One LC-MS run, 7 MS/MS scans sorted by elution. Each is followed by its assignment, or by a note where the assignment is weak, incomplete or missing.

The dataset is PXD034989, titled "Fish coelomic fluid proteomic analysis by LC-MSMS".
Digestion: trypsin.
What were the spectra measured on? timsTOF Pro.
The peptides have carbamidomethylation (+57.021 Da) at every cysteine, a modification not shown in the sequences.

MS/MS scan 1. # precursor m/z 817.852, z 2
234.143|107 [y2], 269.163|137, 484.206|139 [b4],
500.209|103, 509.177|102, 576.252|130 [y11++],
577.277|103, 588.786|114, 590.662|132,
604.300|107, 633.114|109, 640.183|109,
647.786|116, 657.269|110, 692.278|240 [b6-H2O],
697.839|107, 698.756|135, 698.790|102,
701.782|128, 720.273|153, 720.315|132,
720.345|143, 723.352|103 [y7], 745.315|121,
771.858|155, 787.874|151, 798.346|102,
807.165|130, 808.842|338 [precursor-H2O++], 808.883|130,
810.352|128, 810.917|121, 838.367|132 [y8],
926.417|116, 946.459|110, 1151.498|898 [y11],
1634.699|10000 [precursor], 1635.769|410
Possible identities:
1. [-17.0265]-QEDKPESDSSSLDSK, probable, 90%
Modifications: cyclisation to pyroglutamate on the N-terminus; Explained intensity: 76%; Measured neutral mass: 1633.689 Da

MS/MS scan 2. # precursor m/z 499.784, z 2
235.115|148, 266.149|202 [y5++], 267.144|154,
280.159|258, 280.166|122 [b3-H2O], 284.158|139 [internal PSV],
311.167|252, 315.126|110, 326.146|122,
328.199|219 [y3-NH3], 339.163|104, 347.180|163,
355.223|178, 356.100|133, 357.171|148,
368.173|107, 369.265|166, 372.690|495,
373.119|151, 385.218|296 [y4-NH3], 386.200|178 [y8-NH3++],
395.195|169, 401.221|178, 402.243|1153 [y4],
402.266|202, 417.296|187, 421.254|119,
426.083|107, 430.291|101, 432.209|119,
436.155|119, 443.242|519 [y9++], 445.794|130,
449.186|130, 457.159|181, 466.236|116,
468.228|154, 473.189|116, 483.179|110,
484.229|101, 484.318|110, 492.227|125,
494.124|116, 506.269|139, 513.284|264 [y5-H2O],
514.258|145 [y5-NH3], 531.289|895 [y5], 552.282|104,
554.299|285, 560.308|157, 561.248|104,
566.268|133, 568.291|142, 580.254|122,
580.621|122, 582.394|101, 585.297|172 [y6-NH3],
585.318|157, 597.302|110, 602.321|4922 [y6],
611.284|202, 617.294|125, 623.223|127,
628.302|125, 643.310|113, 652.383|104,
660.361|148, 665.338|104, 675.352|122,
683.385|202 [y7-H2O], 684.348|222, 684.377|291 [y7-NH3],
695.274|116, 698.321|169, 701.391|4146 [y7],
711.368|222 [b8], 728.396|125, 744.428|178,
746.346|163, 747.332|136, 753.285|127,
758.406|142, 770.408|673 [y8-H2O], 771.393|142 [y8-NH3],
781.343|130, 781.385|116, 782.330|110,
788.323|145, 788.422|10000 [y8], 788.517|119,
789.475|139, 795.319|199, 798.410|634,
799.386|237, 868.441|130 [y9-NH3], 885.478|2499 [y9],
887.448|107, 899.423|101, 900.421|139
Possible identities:
1. LPSVAEGGIR, confident, 99%
Modifications: none; Explained intensity: 70%; Measured neutral mass: 997.553 Da

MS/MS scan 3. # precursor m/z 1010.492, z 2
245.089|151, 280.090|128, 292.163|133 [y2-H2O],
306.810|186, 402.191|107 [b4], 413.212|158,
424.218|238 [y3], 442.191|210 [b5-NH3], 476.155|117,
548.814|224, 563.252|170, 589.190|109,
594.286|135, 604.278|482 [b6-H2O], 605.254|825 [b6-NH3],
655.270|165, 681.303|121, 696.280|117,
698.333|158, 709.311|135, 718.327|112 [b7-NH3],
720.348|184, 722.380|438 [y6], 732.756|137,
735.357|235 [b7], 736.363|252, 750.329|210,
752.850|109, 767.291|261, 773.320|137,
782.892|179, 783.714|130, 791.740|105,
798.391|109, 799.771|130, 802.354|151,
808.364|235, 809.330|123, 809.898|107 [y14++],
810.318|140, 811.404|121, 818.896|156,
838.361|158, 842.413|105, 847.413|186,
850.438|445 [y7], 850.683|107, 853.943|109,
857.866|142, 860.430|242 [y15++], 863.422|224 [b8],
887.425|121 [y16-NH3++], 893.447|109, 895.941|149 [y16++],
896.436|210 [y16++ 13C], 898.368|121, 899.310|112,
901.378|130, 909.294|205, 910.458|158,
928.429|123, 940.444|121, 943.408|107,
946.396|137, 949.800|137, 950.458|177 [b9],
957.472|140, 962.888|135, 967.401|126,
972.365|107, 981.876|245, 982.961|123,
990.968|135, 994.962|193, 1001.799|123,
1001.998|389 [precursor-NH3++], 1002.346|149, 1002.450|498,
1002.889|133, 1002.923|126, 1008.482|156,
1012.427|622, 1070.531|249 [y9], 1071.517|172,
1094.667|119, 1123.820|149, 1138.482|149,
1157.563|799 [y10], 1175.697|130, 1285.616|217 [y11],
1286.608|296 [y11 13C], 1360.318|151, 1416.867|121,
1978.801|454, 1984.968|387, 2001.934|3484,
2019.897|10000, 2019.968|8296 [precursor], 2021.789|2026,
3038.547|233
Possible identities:
1. QTATGYLQSGYQGQLNYK, probable, 90%
Modifications: none; Explained intensity: 35%; Measured neutral mass: 2018.969 Da

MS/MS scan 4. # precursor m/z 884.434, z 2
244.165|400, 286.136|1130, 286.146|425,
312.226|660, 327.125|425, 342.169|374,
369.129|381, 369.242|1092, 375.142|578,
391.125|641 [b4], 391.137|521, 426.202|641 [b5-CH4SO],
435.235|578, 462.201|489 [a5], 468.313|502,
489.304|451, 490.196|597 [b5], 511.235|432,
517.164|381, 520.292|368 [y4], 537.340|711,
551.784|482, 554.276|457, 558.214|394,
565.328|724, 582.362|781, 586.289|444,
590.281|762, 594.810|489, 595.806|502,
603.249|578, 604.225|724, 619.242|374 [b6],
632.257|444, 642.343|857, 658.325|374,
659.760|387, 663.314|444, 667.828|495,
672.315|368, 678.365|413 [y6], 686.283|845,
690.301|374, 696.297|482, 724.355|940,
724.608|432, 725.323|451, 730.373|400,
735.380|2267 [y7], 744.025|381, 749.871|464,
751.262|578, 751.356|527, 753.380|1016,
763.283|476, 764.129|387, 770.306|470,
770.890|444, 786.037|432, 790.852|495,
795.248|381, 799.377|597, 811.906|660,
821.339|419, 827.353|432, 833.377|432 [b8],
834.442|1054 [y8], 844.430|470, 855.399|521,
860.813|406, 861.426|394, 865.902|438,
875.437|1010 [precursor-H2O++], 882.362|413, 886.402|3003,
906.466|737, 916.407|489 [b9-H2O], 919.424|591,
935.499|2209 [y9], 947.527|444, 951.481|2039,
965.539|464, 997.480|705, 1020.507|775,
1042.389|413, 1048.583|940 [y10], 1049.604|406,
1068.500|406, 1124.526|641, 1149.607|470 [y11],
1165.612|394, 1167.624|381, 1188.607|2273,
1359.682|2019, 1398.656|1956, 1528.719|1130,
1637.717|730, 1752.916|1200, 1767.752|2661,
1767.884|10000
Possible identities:
1. GGEM[+15.9949]VETLTVGGTTMIR, probable, 90%
Modifications: oxidation on M4; Explained intensity: 16%; Measured neutral mass: 1766.853 Da

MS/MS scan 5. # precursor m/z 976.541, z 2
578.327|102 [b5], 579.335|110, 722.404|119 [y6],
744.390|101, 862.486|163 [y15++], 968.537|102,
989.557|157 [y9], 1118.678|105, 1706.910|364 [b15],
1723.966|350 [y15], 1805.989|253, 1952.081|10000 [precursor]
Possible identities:
1. IDVHIQEKPGISFLEVK, probable, 90%
Modifications: none; Explained intensity: 94%; Measured neutral mass: 1951.067 Da

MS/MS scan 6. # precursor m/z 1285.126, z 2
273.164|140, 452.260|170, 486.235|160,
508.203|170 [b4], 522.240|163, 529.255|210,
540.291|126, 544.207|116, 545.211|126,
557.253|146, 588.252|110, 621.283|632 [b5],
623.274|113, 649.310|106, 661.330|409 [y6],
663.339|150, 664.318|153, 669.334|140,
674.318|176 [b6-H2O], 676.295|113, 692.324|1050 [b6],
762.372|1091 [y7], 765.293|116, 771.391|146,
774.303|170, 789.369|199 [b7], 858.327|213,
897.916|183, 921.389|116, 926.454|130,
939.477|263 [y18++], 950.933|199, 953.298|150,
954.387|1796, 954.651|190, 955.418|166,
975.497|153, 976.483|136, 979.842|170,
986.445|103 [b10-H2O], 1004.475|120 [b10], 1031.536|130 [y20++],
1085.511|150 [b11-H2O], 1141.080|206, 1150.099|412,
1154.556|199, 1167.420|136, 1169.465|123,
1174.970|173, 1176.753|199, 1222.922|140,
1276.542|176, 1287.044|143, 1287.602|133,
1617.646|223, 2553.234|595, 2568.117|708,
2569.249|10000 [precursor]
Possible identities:
1. TYDQIAPGGTVQFTNTITPWSSGK, probable, 90%
Modifications: none; Explained intensity: 60%; Measured neutral mass: 2568.237 Da

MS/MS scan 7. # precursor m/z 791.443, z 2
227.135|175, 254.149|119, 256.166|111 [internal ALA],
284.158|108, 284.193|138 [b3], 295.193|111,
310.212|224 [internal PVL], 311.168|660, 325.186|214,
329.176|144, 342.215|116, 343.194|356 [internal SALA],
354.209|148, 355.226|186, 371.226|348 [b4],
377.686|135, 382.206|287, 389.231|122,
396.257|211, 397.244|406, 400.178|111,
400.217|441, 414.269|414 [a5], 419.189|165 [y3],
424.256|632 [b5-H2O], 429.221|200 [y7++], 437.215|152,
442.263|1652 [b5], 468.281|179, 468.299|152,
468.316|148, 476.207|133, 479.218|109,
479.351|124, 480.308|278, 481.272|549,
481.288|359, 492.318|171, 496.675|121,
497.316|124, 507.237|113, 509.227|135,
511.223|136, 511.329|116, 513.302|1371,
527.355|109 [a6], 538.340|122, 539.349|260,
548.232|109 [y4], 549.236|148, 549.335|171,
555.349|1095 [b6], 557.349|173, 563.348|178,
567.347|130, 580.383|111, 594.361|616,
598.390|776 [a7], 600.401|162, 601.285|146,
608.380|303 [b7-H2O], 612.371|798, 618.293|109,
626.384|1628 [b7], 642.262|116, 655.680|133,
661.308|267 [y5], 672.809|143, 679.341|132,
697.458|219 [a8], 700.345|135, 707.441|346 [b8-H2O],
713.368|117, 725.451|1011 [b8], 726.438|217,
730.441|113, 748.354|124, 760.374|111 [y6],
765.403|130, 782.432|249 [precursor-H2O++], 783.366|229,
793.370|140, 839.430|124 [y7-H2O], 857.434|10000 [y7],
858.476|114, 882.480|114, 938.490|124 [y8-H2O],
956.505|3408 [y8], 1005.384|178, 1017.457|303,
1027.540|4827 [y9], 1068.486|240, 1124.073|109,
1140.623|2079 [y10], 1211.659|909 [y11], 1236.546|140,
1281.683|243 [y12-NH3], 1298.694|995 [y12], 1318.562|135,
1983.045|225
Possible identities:
1. GLISALAVPVLEEDR, likely, 80%
2. GIISALAVPVLEEDR, unlikely, 20%
The I/L forms fit the peaks equally well.
Measured neutral mass: 1580.871 Da